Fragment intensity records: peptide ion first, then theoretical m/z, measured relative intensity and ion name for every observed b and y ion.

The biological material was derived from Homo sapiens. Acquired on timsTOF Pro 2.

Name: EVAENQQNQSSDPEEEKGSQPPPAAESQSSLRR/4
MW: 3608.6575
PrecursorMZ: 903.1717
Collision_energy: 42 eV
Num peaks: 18
417.233 90 y7^2+
429.198 48 b4
649.844 61 y12^2+
671.299 37 b6
698.371 52 y13^2+
762.400 100 y14^2+
799.358 16 b7
805.916 22 y15^2+
834.427 28 y16^2+
913.401 27 b8
962.995 69 y18^2+
1128.492 45 b10
1140.564 77 y21^2+
1156.499 52 b21^2+
1215.524 8 b11
1241.594 31 y23^2+
1330.551 19 b12
1470.190 51 y27^2+

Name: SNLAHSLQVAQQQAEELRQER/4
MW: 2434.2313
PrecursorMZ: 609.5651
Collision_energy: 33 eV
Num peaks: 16
426.222 47 b8^2+
432.220 19 y3
480.249 25 y7^2+
515.767 100 y8^2+
579.797 64 y9^2+
610.294 40 b6
643.826 19 y10^2+
703.363 27 b13^2+
707.855 62 y11^2+
723.378 24 b7
743.374 29 y12^2+
792.908 22 y13^2+
851.437 60 b8
924.466 19 b17^2+
950.505 14 b9
1021.543 15 b10

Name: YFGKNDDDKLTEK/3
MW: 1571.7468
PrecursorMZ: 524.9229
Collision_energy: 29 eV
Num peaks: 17
367.208 61 y6^2+
377.203 73 y3
424.722 66 y7^2+
482.235 71 y8^2+
490.287 100 y4
603.304 69 y10^2+
618.382 41 y5
631.815 89 y11^2+
649.307 42 b11^2+
705.349 74 y12^2+
713.828 32 b12^2+
725.325 73 b6
733.409 20 y6
840.352 32 b7
848.436 24 y7
963.463 22 y8
1077.506 28 y9

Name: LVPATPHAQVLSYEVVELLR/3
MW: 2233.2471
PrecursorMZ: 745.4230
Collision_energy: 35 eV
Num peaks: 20
364.737 64 y6^2+
458.256 35 b9^2+
530.330 100 y4
629.398 22 y5
689.380 38 b13^2+
728.466 52 y6
803.435 31 b15^2+
828.459 48 y14^2+
857.509 11 y7
876.986 44 y15^2+
915.505 34 b9
917.491 61 b17^2+
963.028 24 y17^2+
1011.555 92 y18^2+
1014.573 15 b10
1020.572 46 y8
1107.604 25 y9
1214.689 14 b12
1220.688 23 y10
1319.757 6 y11

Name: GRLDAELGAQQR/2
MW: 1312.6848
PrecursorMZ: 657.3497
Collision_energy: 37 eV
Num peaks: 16
303.178 45 y2
327.214 57 b3
442.241 67 b4
513.278 35 b5
559.295 55 y5
642.321 100 b6
672.379 35 y6
755.405 51 b7
801.421 58 y7
812.426 67 b8
872.458 75 y8
883.463 62 b9
987.485 53 y9
1011.522 38 b10
1100.569 56 y10
1139.580 51 b11

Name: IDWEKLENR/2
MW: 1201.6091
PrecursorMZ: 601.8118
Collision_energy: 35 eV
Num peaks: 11
415.198 81 b3
418.204 66 y3
531.289 56 y4
544.240 56 b4
659.383 66 y5
672.335 59 b5
785.419 62 b6
788.426 100 y6
914.462 45 b7
974.505 73 y7
1089.532 23 y8

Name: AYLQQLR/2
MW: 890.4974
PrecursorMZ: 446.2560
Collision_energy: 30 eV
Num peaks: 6
235.108 33 b2
288.203 24 y2
416.262 17 y3
544.320 45 y4
657.404 100 y5
820.468 31 y6

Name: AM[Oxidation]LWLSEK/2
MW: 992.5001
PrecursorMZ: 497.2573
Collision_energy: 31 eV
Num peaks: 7
332.164 8 b3
363.187 57 y3
476.271 44 y4
518.243 41 b4
662.351 82 y5
775.435 100 y6
922.470 26 y7

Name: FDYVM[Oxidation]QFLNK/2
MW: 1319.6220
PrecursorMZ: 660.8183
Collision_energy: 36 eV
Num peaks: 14
261.156 39 y2
374.240 25 y3
426.166 42 b3
521.308 38 y4
525.234 55 b4
649.367 46 y5
672.270 56 b5
796.402 100 y6
800.328 56 b6
895.471 31 y7
947.397 34 b7
1058.534 38 y8
1060.481 42 b8
1173.561 16 y9

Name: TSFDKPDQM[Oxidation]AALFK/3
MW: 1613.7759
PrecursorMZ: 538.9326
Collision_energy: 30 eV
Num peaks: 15
407.265 46 y3
518.760 55 y9^2+
549.340 33 y5
604.766 7 b11^2+
640.321 60 y11^2+
676.330 51 b6
696.375 34 y6
713.855 100 y12^2+
757.371 55 y13^2+
791.357 39 b7
824.433 36 y7
919.416 7 b8
939.460 29 y8
1036.513 39 y9
1208.525 17 b11

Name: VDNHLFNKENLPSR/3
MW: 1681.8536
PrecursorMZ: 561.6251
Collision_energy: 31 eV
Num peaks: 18
359.204 52 y3
422.238 100 y7^2+
466.204 55 b4
472.288 68 y4
479.259 70 y8^2+
484.751 28 b8^2+
552.793 100 y9^2+
579.289 63 b5
586.331 75 y5
606.294 45 b10^2+
715.373 52 y6
726.357 93 b6
734.886 12 y12^2+
840.400 61 b7
843.468 66 y7
957.511 43 y8
968.495 59 b8
1104.580 63 y9

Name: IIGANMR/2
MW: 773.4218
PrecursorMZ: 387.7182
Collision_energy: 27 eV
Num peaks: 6
284.197 19 b3
306.159 30 y2
420.202 23 y3
491.239 16 y4
548.261 86 y5
661.345 100 y6

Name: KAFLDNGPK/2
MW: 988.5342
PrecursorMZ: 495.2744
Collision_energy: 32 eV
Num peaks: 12
244.166 80 y2
301.187 77 y3
347.208 49 b3
415.230 54 y4
460.292 60 b4
530.257 63 y5
575.319 60 b5
643.341 61 y6
746.383 27 b7
790.409 100 y7
843.436 17 b8
861.446 56 y8